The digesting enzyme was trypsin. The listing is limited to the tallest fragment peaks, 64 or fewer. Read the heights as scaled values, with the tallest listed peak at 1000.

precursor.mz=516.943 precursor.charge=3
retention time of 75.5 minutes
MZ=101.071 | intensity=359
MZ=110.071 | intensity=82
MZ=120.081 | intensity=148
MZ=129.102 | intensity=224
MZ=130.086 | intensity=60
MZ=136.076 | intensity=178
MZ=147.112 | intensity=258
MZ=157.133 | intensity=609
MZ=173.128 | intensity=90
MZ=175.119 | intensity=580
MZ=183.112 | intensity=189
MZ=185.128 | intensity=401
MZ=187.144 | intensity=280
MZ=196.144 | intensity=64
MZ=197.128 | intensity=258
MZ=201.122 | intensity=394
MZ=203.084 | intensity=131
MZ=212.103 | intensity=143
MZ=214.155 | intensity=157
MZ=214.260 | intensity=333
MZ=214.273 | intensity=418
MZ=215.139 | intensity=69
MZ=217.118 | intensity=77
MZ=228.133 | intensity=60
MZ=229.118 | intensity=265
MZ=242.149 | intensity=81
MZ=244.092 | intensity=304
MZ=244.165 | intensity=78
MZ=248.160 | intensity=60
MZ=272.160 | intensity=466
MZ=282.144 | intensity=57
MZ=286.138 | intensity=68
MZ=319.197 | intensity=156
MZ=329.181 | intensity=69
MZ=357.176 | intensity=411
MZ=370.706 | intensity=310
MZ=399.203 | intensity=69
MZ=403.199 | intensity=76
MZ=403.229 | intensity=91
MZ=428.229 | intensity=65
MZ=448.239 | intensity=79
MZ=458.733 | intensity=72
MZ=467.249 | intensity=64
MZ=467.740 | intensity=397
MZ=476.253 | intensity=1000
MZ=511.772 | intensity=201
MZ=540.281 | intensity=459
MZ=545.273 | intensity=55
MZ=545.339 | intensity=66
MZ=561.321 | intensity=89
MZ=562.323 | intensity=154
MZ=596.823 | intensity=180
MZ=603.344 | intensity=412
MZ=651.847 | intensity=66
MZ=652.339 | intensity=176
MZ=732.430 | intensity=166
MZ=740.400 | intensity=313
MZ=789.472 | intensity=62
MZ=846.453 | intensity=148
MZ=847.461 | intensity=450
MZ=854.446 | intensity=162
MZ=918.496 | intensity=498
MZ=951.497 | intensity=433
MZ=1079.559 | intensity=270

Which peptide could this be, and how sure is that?
LDQIGAPNHSILDR (99%)

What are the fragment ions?
* 476.253 = y8++
* 175.119 = y1
* 540.281 = y10++
* 951.497 = y8
* 603.344 = y5
* 357.176 = b3
* 467.740 = y8-NH3++
* 201.122 = a2
* 101.071 = Q immonium
* 740.400 = y6
* 370.706 = y6++
* 244.092 = int. DQ
* 1079.559 = y10
* 229.118 = b2
* 511.772 = y9++
* 596.823 = y11++
* 652.339 = y12-NH3++
* 854.446 = y7
* 214.155 = int. QI-CO
* 212.103 = int. PN
* 403.229 = y3
* 110.071 = H immonium
* 242.149 = int. QI
* 329.181 = a3
* 651.847 = y12-H2O++
* 467.249 = y8-H2O++

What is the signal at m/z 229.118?
That peak, m/z 229.118, is b2: the first 2 residues (LD), charge 1+.

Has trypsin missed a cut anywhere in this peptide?
Zero missed sites.